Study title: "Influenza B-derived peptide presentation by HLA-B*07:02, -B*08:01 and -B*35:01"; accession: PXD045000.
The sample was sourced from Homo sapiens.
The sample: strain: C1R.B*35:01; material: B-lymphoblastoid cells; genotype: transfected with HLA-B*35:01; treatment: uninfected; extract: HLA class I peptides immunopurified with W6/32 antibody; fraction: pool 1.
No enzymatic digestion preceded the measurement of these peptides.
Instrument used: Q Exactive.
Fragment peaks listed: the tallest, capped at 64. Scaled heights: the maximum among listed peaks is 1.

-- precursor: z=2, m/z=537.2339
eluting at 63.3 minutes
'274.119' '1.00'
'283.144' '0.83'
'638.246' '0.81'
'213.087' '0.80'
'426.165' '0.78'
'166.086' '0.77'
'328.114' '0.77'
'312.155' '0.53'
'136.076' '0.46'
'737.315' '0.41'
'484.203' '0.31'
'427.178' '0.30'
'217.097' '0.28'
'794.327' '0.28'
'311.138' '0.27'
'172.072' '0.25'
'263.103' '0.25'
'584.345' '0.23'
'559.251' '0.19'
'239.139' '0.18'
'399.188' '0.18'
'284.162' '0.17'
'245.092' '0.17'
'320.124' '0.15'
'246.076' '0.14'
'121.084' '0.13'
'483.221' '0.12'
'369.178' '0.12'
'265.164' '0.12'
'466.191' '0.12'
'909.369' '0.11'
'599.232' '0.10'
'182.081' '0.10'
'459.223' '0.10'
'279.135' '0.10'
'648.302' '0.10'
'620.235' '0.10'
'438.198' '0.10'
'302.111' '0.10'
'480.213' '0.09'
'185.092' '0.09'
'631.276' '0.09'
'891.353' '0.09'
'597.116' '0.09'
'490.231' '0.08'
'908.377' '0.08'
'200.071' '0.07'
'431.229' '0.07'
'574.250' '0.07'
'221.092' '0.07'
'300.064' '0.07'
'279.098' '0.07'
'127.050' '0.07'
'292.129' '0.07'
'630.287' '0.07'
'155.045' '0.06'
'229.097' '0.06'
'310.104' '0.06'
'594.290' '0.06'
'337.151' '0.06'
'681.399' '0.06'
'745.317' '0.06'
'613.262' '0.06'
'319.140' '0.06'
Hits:
1. FYDPDVGNF: almost certain, 99%
PTMs: none
Chemical formula: C51H64N10O16
Intensity explained: 62%
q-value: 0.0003
Protein match: Histone deacetylase 3 (HDAC3, O15379)
Protein positions: 8-16
Taxon: Homo sapiens
Precursor neutral mass: 1072.453 Da
Peak annotations: y1 (166.086); y3 (337.151); y6 (648.302); b2 (311.138); b3 (426.165); b5 (638.246); b6 (737.315); b7 (794.327); b8 (908.377); y2-NH3 (263.103); y3-H2O (319.140); y3-NH3 (320.124); y6-H2O (630.287); y6-NH3 (631.276); y7-H2O (745.317); y8-NH3 (909.369); b5-H2O (620.235); b8-NH3 (891.353); a2 (283.144); internal GN (172.072); internal DP-CO (185.092); internal DP (213.087); internal YD (279.098); internal PDV (312.155); internal DPD (328.114); internal PDVG (369.178); internal PDVGN (483.221); Y immonium (136.076)